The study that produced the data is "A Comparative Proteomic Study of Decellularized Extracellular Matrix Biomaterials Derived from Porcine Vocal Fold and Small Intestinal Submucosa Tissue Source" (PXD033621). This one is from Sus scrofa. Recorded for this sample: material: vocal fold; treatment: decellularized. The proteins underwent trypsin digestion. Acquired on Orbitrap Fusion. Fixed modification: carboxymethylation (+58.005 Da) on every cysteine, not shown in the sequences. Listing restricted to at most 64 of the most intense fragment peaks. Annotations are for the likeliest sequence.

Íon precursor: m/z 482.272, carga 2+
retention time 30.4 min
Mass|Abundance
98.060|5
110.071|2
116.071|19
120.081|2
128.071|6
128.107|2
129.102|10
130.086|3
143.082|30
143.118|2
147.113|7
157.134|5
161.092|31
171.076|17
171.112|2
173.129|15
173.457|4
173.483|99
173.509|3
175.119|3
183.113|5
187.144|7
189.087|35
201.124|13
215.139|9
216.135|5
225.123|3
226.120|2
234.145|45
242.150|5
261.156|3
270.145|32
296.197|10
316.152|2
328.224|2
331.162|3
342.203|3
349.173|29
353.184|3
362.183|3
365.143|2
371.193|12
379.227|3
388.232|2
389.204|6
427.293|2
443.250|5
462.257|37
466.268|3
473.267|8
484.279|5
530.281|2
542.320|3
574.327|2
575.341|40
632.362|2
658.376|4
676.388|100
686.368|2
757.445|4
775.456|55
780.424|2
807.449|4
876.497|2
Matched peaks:
y1-H2O	129.10
y1-NH3	130.09
y1	147.11
a2	161.09
b2-H2O	171.08
internal-TV-CO	173.13
internal-TV-H2O	183.11
internal-TI-CO	187.14
b2	189.09
internal-TV	201.12
internal-TI	215.14
y2-H2O	216.14
y2	234.15
b3-H2O	270.15
internal-IDS	316.15
internal-TII	328.22
y3-H2O	331.16
internal-IID	342.20
y3	349.17
b4-H2O	371.19
y7-H2O²⁺	379.23
y7²⁺	388.23
b4	389.20
internal-VTII	427.29
internal-TIID	443.25
y4	462.26
parent-H2O²⁺	473.27
b5-H2O	484.28
y5	575.34
y6-H2O	658.38
y6	676.39
y7-H2O	757.45
y7	775.46
y8	876.50
Possible sequences:
1. STVTIIDSK, high, 99%
Modifications: none
Elemental formula: C41H74N10O16
Theoretical neutral mass: 962.5284 Da
Bonds covered: 8 of 8
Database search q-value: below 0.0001
Observed mass: 962.529 Da
Order taken from the database: none